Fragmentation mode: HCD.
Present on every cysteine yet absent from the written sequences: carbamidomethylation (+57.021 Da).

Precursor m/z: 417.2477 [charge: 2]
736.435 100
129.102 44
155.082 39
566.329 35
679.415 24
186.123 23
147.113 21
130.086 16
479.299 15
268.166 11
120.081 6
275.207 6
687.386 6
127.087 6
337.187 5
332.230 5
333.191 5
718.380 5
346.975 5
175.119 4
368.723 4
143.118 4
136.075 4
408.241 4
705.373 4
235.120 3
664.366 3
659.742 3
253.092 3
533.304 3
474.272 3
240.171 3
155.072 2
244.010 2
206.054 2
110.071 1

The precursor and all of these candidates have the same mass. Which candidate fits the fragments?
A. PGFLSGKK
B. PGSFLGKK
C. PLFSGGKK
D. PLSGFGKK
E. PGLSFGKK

Answer: E
The b and y ions that match come to 8 for A, 8 for B, 6 for C, 7 for D and 11 for E.

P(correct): 0.99
Peaks accounted for:
y(7) 736.44
y(1)-H2O 129.10
b(2) 155.08
y(5) 566.33
y(6) 679.42
internal-GK 186.12
y(1) 147.11
y(1)-NH3 130.09
y(4) 479.30
b(3) 268.17
imm F 120.08
y(2) 275.21
b(7) 687.39
a(2) 127.09
b(4)-H2O 337.19
y(3) 332.23
internal-FGK 333.19
y(7)^2 368.72
p-H2O^2 408.24
a(3) 240.17